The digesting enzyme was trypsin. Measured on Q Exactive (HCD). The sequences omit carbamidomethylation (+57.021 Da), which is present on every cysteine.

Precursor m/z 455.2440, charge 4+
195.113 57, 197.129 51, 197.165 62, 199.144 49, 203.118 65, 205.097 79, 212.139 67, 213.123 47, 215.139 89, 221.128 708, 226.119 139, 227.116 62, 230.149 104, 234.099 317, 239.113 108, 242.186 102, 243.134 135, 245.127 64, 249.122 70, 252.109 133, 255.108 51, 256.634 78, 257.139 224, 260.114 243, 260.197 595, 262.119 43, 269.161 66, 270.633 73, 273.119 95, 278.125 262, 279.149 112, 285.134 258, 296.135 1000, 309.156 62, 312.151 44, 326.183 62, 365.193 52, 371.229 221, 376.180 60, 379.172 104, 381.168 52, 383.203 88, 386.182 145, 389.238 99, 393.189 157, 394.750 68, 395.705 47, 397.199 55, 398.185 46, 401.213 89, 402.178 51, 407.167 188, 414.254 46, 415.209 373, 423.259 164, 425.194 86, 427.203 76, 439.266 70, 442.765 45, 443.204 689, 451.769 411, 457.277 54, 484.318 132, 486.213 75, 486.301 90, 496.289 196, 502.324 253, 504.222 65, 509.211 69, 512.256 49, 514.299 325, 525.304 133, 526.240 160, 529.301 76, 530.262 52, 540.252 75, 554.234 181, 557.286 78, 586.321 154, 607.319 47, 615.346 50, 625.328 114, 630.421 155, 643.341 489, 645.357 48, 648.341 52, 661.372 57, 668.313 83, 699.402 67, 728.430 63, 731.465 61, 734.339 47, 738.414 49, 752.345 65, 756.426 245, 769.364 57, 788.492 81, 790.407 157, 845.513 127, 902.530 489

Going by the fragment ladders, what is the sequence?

Given a precursor m/z of 455.2440 and a charge of 4+, the neutral mass equals 1816.947 Da.

Starting from water plus a proton (19.018), the y series reads from the C-terminus:
y2 260.197: +241.179 = a gap, perhaps K + L/I
y3 389.238: +129.041 = E
y4 502.324: +113.086 = L/I
y5 630.421: +128.097 = K
y6 731.465: +101.044 = T
y7 788.492: +57.027 = G
y8 845.513: +57.021 = G
y9 902.530: +57.017 = G
What remains between the final y ion and the whole peptide (MH+)? 915.42 = a gap, not read here

The b series is read from the N-terminus and starts from a proton (1.007):
b 296.135: +295.128 = a gap, not read here
b 443.204: +147.069 = F
b 540.252: +97.048 = P
b 668.313: +128.061 = Q
b 769.364: +101.051 = T

Joining the ladders at b 769.364 and y 902.530: 147.07 = F

Partial sequence: [gap 295.128]FPQTFGGGTKLE[gap 241.179]. Any L could be I.

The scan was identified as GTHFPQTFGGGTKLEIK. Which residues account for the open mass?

295.128 = GTH (calculated 295.128)
241.179 = IK (calculated 241.179)
The peptide's calculated mass is 1816.947 Da.

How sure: near certain, 99%
Annotated peaks: 296.135 [b3], 443.204 [b4], 260.197 [y2], 902.530 [y9], 451.769 [y9^2], 415.209 [a4], 278.125 [b3-18], 502.324 [y4], 371.229 [y3-18], 423.259 [y8^2], 630.421 [y5], 386.182 [internal THF], 525.304 [y10^2], 484.318 [y4-18], 845.513 [y8], 242.186 [y2-18], 389.238 [y3], 273.119 [internal GGGT], 425.194 [b4-18], 668.313 [b6], 788.492 [y7], 540.252 [b5], 270.633 [b5^2], 394.750 [y7^2], 752.345 [b7-17], 731.465 [y6], 376.180 [b7-18^2], 769.364 [b7], 414.254 [y8-18^2], 442.765 [y9-18^2], 262.119 [internal FGG]